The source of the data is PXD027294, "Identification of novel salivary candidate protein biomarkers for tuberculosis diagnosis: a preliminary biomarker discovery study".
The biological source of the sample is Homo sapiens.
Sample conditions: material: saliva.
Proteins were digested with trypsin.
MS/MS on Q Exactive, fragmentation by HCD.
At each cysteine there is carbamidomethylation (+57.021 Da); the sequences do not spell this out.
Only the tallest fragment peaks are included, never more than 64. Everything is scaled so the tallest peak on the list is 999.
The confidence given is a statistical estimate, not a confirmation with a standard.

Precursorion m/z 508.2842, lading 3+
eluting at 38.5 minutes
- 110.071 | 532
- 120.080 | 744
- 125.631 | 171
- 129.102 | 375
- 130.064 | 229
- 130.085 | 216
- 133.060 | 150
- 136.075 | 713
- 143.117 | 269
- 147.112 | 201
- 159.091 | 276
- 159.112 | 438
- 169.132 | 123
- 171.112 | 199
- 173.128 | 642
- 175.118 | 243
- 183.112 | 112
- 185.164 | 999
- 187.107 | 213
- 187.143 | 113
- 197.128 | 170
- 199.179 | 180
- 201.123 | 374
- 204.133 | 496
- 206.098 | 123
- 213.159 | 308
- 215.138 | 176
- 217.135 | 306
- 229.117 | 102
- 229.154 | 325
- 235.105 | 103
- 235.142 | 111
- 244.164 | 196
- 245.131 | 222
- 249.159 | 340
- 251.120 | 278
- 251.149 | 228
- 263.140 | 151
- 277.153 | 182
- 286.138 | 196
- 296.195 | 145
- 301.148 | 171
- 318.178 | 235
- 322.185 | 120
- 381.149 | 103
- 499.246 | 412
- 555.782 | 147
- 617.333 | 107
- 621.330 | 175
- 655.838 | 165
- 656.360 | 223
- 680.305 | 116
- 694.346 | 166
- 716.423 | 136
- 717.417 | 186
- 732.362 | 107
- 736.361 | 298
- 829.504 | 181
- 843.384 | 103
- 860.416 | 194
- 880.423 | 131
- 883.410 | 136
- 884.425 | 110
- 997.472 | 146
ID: VLTVLHQDWLNGK - firm
Modified residues: none | Molecular formula: C70H111N19O19 | Intensity explained: 36% | Bond coverage: 9 of 12
Fragment ions: 147.112: y1 +K | 204.133: y2 +G | 318.178: y3 +N | 617.333: y5 +WL | 732.362: y6 +D | 860.416: y7 +Q | 997.472: y8 +H | 499.246: y8++ | 555.782: y9++ +L | 655.838: y11++ +TV | 213.159: b2 +VL | 129.102: y1-H2O | 130.085: y1-NH3 | 187.107: y2-NH3 | 301.148: y3-NH3 | 843.384: y7-NH3 | 296.195: b3-H2O | 185.164: a2 | 381.149: internal HQD | 110.071: imm(H) | 159.091: imm(W)